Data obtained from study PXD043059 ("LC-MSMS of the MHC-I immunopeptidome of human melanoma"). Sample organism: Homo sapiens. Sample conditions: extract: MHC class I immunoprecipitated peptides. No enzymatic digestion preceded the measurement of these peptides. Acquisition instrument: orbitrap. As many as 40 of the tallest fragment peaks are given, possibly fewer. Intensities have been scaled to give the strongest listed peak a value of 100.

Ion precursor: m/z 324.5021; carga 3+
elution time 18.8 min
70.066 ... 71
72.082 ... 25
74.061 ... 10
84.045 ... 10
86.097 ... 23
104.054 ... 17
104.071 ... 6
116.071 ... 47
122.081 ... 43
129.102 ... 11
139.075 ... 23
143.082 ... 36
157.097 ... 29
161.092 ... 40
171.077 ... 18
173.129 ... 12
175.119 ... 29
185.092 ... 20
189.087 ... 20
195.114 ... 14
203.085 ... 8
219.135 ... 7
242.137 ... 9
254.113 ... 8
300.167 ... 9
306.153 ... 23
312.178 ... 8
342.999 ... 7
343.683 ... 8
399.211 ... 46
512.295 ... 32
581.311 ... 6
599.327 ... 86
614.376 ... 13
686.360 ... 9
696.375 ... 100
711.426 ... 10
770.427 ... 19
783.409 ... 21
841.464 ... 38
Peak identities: 70.066 [Imm-P]; 74.061 [Imm-T]; 86.097 [Imm-L/I]; 157.097 [internal SP-CO]; 161.092 [a2]; 171.077 [b2-H2O]; 175.119 [y1]; 185.092 [internal SP]; 189.087 [b2]; 300.167 [y5^2]; 312.178 [y2]; 399.211 [y3]; 512.295 [y4]; 581.311 [y5-H2O]; 599.327 [y5]; 696.375 [y6]; 783.409 [y7]
Proposed sequence: STSPSLSHR
Reliability: 99%
PTMs: none
Theoretical neutral mass: 970.4832 Da
Mass error: +1.3 ppm
Share of listed intensity explained: 59%
Backbone bonds with an ion: 7 of 8
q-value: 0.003
Protein match: Microtubule-associated protein 1B (MAP1B, P46821)
Protein positions: 23-31